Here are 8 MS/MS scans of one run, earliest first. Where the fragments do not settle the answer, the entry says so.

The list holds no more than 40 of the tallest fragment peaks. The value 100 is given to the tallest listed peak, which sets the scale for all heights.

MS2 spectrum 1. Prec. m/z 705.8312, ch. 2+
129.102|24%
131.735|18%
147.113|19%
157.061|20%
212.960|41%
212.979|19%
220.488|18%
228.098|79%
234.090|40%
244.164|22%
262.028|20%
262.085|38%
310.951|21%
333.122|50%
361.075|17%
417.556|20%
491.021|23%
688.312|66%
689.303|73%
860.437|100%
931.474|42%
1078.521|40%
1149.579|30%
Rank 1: none found
Precursor neutral mass: 1409.648 Da

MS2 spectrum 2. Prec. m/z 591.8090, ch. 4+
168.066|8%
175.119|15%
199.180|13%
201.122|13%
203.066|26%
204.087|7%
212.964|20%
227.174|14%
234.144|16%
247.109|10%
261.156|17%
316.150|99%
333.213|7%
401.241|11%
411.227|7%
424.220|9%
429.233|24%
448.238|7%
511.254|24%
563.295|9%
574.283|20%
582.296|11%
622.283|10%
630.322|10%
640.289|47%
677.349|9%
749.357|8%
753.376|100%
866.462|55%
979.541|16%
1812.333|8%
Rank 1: SLDLDSIIAEVKAQYEDIANR picked at isotope +1
How sure: 55%
Precursor neutral mass: 2363.207 Da (M+1 peak)
Peak identities: {"y1": 175.12, "b2": 201.12, "b3": 316.15, "a4": 401.24, "b4-H2O": 411.23, "b4": 429.23}

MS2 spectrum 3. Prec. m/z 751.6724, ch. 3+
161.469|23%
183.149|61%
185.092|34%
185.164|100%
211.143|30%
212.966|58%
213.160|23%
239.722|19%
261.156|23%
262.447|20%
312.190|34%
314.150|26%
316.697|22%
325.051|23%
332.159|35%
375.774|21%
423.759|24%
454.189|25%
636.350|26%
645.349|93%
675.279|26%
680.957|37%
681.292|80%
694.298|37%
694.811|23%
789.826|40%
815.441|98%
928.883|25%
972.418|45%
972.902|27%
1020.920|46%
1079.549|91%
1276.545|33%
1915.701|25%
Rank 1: VIPSFMC(+71.04)QAGDFTNHN(+0.98)GTGGK
How sure: 70%
Other candidates: VIPSFMC(+71.04)QAGDFTN(+0.98)HNGTGGK (15%)
Protein: Peptidyl-prolyl cis-trans isomerase F, mitochondrial (PPIF, P30404); Precursor neutral mass: 2251.995 Da
Peak identities (top candidate): {"a2": 185.16, "b2": 213.16, "y3": 261.16, "internal-PSF-H2O": 314.15, "internal-PSF": 332.16, "y19³⁺": 680.96, "y19³⁺ isotope": 681.29, "y14-NH3²⁺": 694.30, "y15²⁺": 789.83, "y17²⁺": 928.88, "y18²⁺": 972.42, "y19²⁺": 1020.92, "y13": 1276.55}

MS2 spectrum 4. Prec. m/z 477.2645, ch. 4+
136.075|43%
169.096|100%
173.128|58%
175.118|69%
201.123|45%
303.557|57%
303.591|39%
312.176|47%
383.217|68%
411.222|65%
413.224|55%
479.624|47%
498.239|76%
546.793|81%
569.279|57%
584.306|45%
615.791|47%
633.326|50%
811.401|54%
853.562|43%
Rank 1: ISSVQSIVPALEIAN(+0.98)AHR
How sure: 90%
Monoisotopic mass: 1905.0320 Da; Protein: 60 kDa heat shock protein, mitochondrial (HSPD1, P31081); Precursor neutral mass: 1905.029 Da
Peak identities: {"internal-PA": 169.10, "a2": 173.13, "y1": 175.12, "b2": 201.12, "y2": 312.18, "y3": 383.22, "internal-PALE": 411.22, "y4": 498.24, "y10²⁺": 546.79, "y5": 569.28, "b6-H2O": 584.31, "y7": 811.40}

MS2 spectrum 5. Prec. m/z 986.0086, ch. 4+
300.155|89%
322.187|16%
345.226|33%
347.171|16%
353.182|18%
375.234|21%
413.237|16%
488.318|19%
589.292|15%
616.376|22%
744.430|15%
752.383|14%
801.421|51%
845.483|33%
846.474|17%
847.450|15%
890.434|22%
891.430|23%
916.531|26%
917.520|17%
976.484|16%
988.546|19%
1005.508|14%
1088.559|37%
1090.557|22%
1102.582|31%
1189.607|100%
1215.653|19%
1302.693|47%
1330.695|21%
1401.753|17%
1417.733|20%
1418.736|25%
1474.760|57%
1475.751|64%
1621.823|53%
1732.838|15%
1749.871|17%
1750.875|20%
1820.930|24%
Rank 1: QVAGTMKLELAQYRE(+14.02)VAAFAQFGSDLDAATQQLLSR
How sure: 20%
Other candidates: QVAGTMKLE(+14.02)LAQYREVAAFAQFGSDLDAATQQLLSR (20%)
Precursor neutral mass: 3940.005 Da
Peak identities (top candidate): {"internal-LDA": 300.16, "internal-FAQ": 347.17, "y3": 375.23, "y4": 488.32, "y5": 616.38, "y6": 744.43, "y7": 845.48, "y8": 916.53, "y10": 1102.58, "b33³⁺": 1189.61, "y11": 1215.65, "y12": 1330.70, "y13": 1417.73, "y13 isotope": 1418.74, "y14": 1474.76, "y14 isotope": 1475.75, "y15": 1621.82, "y16-NH3": 1732.84, "y16": 1749.87, "y16 isotope": 1750.88, "y17": 1820.93}

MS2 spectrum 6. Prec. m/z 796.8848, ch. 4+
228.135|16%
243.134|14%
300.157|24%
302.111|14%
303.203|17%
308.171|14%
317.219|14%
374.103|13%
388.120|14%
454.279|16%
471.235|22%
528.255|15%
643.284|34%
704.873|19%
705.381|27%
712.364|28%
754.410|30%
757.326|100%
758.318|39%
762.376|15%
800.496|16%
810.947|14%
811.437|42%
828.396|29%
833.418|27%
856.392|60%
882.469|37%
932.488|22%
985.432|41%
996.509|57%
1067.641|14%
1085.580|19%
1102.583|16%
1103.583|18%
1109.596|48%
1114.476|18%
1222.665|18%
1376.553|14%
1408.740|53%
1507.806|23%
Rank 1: HGLYGDNVEEM(+15.99)DWLVGEILNAVEEHGLK picked at isotope +2
How sure: 95%
Other candidates: HGLYGDNVEEMDW(+15.99)LVGEILNAVEEHGLK picked at isotope +2 (5%)
Monoisotopic mass: 3181.5026 Da; Protein: Sulfatase N-terminal domain-containing protein (LOC516494, A0ABI0NMJ8); Precursor neutral mass: 3183.510 Da (M+2 peak)
Peak identities (top candidate): {"internal-LN": 228.14, "internal-EI": 243.13, "internal-GEI": 300.16, "internal-DW": 302.11, "b3": 308.17, "y3": 317.22, "y4": 454.28, "b4": 471.24, "b5": 528.26, "b6": 643.28, "y13²⁺": 704.87, "y13²⁺ isotope": 705.38, "y6": 712.36, "y14²⁺": 754.41, "b7": 757.33, "y15²⁺": 810.95, "y7": 811.44, "a8": 828.40, "b8": 856.39, "y8": 882.47, "b9": 985.43, "y9": 996.51, "y10": 1109.60, "b10": 1114.48, "y11": 1222.67, "b12": 1376.55, "y13": 1408.74, "y14": 1507.81}

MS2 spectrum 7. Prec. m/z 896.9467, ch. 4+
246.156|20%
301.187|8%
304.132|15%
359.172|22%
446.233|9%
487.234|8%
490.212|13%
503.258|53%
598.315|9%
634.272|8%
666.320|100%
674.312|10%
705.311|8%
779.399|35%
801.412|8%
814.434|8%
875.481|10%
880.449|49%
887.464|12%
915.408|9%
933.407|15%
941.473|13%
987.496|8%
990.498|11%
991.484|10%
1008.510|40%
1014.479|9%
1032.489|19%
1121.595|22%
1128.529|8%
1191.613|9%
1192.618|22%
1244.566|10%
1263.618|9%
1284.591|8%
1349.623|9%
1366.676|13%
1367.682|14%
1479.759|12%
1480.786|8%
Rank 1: GM(+15.99)VWNTDLVETLELQNLMLC(+71.04)ALQTIYGAEAR picked at isotope +2
How sure: 85%
Other candidates: GM(+15.99)VWNTDLVETLELQN(+0.98)LMLC(+71.04)ALQTIYGAEAR picked at isotope +1 (10%)
Monoisotopic mass: 3581.7568 Da; Protein: Succinate dehydrogenase [ubiquinone] flavoprotein subunit, mitochondrial (SDHA, P31039); Precursor neutral mass: 3583.758 Da (M+2 peak)
Peak identities (top candidate): {"y2": 246.16, "b3": 304.13, "internal-NLM": 359.17, "y4": 446.23, "internal-QNLM": 487.23, "b4": 490.21, "y5": 503.26, "y6": 666.32, "y7": 779.40, "y8": 880.45, "b8-H2O": 915.41, "b8": 933.41, "y9-H2O": 990.50, "y9-NH3": 991.48, "y9": 1008.51, "b9-H2O": 1014.48, "b9": 1032.49, "y10": 1121.60, "y11": 1192.62, "b11-H2O": 1244.57, "y12": 1366.68, "y12 isotope": 1367.68, "y13": 1479.76}

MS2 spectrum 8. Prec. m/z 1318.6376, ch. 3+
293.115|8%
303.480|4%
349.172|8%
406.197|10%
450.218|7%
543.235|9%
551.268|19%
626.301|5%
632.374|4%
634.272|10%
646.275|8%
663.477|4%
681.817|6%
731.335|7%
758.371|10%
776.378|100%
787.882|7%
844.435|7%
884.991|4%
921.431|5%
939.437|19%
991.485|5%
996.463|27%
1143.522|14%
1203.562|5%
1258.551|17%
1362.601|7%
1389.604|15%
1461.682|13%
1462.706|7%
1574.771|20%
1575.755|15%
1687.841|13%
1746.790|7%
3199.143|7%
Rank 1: ELEEESIRDNFVIIYELLDELMDFGYPQTTDSK picked at isotope +2
How sure: 90%
Monoisotopic mass: 3950.8659 Da; Protein: AP-1 complex subunit mu-1 (AP1M1, Q2KJ81); Precursor neutral mass: 3952.891 Da (M+2 peak)
Peak identities: {"internal-YE": 293.12, "y3": 349.17, "internal-IYE": 406.20, "y4": 450.22, "y5": 551.27, "b11²⁺": 681.82, "b12²⁺": 731.34, "y7-H2O": 758.37, "y7": 776.38, "b13²⁺": 787.88, "b14²⁺": 844.44, "y8-H2O": 921.43, "y8": 939.44, "y9": 996.46, "y10": 1143.52, "y11": 1258.55, "b11": 1362.60, "y12": 1389.60, "b12": 1461.68, "b13": 1574.77, "b14": 1687.84}

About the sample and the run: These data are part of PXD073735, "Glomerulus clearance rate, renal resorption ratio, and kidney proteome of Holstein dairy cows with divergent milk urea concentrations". The sample was prepared from Bos taurus. Recorded for this sample: strain: German Holstein; material: kidney cortex and medulla; medium: total mixed ration, 15% crude protein. Enzyme: trypsin. The instrument in this experiment was Q Exactive HF.